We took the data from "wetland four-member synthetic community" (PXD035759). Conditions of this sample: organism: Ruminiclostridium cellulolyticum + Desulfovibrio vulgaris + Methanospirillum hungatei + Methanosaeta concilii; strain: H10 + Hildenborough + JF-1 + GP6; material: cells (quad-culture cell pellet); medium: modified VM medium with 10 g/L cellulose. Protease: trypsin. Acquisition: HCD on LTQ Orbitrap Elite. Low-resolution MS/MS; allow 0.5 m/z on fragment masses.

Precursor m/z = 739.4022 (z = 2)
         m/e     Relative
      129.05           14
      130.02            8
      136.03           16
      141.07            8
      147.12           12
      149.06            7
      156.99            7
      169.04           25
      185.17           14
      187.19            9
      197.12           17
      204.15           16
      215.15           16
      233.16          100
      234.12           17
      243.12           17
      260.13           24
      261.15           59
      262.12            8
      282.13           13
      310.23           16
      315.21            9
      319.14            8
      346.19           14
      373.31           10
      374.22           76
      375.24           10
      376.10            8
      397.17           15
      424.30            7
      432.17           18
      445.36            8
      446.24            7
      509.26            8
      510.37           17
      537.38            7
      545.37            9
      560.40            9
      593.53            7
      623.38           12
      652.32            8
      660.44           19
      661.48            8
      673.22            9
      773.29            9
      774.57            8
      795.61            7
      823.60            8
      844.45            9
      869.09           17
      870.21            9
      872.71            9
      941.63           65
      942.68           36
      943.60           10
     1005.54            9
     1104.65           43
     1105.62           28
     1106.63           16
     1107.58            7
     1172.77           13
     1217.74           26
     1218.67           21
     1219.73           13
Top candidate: M[+15.9949]IIYPAIDIIDGK [99%]
PTMs: oxidation on M1 | Error: +0.0 ppm | Intensity explained: 59% | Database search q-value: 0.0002
Explained peaks: 129.05 y1-H2O, 136.03 Imm-Y, 147.12 y1, 187.19 y2-NH3, 204.15 y2, 233.16 a2, 243.12 b2-H2O, 261.15 b2, 319.14 y3, 346.19 a3, 374.22 b3, 375.24 b3 isotope, 432.17 y4, 509.26 a4, 537.38 b4, 545.37 y5, 660.44 y6, 661.48 y6 isotope, 844.45 y8, 941.63 y9, 942.68 y9 isotope, 1104.65 y10, 1105.62 y10 isotope, 1217.74 y11, 1218.67 y11 isotope